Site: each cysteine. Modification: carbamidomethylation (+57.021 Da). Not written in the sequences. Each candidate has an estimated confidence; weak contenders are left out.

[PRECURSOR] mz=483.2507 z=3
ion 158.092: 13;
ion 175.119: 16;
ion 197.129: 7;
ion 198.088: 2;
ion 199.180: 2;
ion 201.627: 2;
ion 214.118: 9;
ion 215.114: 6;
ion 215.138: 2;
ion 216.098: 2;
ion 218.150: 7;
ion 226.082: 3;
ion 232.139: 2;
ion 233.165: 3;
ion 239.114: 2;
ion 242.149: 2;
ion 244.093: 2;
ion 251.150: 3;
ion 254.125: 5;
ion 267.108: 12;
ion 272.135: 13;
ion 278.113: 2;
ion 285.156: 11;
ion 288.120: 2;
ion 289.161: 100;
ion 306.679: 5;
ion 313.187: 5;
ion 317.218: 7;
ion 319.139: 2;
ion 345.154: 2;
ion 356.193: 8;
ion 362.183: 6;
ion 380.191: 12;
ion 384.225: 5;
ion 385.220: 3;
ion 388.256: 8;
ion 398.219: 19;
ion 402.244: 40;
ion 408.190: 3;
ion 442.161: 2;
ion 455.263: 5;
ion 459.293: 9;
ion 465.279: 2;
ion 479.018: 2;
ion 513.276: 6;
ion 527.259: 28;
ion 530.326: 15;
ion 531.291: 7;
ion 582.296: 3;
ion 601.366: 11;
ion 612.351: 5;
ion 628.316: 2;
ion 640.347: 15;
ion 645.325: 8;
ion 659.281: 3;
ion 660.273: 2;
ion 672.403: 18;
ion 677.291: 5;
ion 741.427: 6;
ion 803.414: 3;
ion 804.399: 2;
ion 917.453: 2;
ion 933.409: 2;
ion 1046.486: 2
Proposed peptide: FLHEIYNEIGGR
How sure: near certain
Molecular formula: C66H98N18O19; Mass error: +3.2 ppm; Explained intensity: 65%; Bond coverage: 9 of 11; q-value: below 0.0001; Source protein: DNA-directed RNA polymerase subunit beta (rpoB, Q51561); Species: Pseudomonas aeruginosa; Precursor neutral mass: 1446.730 Da
Ion assignments:
mz,ion
289.161,y(3)
402.244,y(4)
527.259,b(4)
398.219,b(3)
175.119,y(1)
640.347,b(5)
158.092,y(1)-17
272.135,y(3)-17
380.191,internal LHE
267.108,internal HE
645.325,y(6)
531.291,y(5)
362.183,internal LHE-18
215.114,y(2)-17
513.276,y(5)-18
612.351,a(5)
226.082,internal NE-18
233.165,a(2)
251.150,internal LH
385.220,y(4)-17
803.414,b(6)
232.139,y(2)
1046.486,b(8)
917.453,b(7)
278.113,internal YN
201.627,y(4)^2
239.114,internal HE-28
244.093,internal NE
216.098,internal NE-28

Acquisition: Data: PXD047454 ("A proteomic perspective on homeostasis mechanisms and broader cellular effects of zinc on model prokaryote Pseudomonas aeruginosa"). The origin of the sample is Pseudomonas aeruginosa PAO1. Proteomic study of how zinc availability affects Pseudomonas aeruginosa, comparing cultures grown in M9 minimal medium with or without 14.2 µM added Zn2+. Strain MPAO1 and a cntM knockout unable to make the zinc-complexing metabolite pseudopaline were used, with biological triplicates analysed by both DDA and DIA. Recorded for this sample: material: cells; medium: M9 minimal medium; time: 16 h (mid-log phase). Digestion protease: trypsin. The mass spectrometer was Q Exactive.